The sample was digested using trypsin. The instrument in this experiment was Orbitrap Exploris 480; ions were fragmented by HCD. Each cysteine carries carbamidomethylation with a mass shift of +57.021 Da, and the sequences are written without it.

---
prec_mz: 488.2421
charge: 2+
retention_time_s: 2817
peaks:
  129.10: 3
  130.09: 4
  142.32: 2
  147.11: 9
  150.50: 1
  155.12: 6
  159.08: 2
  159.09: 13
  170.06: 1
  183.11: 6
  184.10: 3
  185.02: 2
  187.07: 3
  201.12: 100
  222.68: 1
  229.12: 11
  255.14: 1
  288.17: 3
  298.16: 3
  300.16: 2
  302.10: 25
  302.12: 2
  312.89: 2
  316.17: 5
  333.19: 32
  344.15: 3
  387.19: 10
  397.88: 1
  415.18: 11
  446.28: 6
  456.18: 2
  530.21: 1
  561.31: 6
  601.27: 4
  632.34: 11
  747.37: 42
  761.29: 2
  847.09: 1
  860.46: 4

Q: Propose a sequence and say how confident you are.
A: N(deam)LDADIWK, probability 99%

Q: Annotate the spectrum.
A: 147.11 is y1; 333.19 is y2; 446.28 is y3; 561.31 is y4; 632.34 is y5; 747.37 is y6; 860.46 is y7; 229.12 is b2; 344.15 is b3; 415.18 is b4; 530.21 is b5; 129.10 is y1-H2O; 130.09 is y1-NH3; 316.17 is y2-NH3; 201.12 is a2; 387.19 is a4; 159.08 is int(DA-CO); 187.07 is int(DA); 300.16 is int(LDA); 302.10 is int(DAD); 159.09 is immonium W